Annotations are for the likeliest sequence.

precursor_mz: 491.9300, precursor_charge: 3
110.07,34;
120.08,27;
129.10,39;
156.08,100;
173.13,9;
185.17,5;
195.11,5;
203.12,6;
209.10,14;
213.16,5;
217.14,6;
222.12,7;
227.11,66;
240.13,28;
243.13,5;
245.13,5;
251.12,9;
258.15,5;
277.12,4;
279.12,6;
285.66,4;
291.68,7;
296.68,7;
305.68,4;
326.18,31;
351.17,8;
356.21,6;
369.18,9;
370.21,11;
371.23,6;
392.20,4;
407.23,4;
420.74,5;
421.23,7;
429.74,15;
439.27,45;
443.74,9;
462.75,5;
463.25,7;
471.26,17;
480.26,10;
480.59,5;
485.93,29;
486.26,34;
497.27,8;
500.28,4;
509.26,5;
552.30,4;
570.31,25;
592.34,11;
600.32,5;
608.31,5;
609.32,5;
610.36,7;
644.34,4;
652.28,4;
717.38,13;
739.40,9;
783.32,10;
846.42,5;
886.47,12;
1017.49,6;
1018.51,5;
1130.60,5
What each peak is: {"156.08": "y1", "227.11": "y2", "439.27": "y4", "110.07": "immonium H", "486.26": "prec-H2O+++ isotope", "326.18": "y3", "485.93": "prec-H2O+++", "240.13": "b2-H2O", "120.08": "immonium F", "570.31": "y5", "209.10": "y2-H2O", "717.38": "y6", "886.47": "b7-H2O", "370.21": "b6-H2O++", "739.40": "b6-H2O", "443.74": "b7-H2O++", "369.18": "b3-H2O", "251.12": "int FM-CO", "497.27": "b4-H2O", "610.36": "b5-H2O", "279.12": "int FM", "217.14": "int ML-CO", "371.23": "int EKL", "243.13": "int LE", "258.15": "b2", "245.13": "int ML", "846.42": "y7", "509.26": "b8-H2O++", "185.17": "int LV-CO", "1130.60": "b9-H2O", "213.16": "int LV", "285.66": "y5++", "305.68": "b5-H2O++", "392.20": "int FML", "277.12": "int EF", "500.28": "int EKLE"}
Rank 1: EKEKLEFMLVAH
ID confidence: very high
Alternative assignments: none close
Theoretical neutral mass: 1472.7697 Da
Mass error: -1.1 ppm
Backbone bonds with an ion: 8 of 11
Protein: Fos-related antigen 2 (FOSL2, P15408)
Order not fixed by the main ion series: E1-K2, E3-L5

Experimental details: The sample comes from Homo sapiens. Fragment ions were generated by HCD.